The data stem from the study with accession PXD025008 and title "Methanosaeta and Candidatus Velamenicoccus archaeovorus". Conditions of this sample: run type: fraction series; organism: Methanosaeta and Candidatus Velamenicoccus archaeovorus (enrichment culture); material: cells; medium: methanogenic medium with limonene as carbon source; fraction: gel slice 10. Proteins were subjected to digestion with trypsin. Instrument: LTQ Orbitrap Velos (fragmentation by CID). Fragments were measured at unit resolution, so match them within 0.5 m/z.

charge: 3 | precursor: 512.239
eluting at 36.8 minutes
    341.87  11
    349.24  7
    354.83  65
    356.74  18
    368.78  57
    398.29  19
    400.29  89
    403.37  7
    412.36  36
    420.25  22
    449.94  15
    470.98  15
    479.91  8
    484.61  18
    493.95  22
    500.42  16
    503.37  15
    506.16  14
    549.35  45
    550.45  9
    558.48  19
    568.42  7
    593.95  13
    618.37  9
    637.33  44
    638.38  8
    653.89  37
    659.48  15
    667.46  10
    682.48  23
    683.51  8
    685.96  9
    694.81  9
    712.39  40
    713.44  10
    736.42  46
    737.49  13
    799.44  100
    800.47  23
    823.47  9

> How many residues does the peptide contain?
13 amino acid residues.

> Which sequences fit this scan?
1) YRADMVSYEAMAK: very high

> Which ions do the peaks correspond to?
349.24 y3 | 356.74 y6^2 | 368.78 b6^2 | 400.29 y7^2 | 412.36 b7^2 | 420.25 y4 | 449.94 y8^2 | 493.95 b8^2 | 549.35 y5 | 550.45 y5 iso1 | 558.48 b9^2 | 593.95 b10^2 | 637.33 b5 | 638.38 b5 iso1 | 659.48 b11^2 | 685.96 b12-H2O^2 | 694.81 b12^2 | 712.39 y6 | 713.44 y6 iso1 | 736.42 b6 | 737.49 b6 iso1 | 799.44 y7 | 800.47 y7 iso1 | 823.47 b7

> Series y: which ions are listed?
y3, y4, y5, y6, y7 and y8.

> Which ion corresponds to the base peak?
m/z 799.44: y7, the last 7 residues (SYEAMAK), charge 1+.

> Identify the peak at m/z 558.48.
m/z 558.48, ion b9^2, the first 9 residues (YRADMVSYE), charge 2+.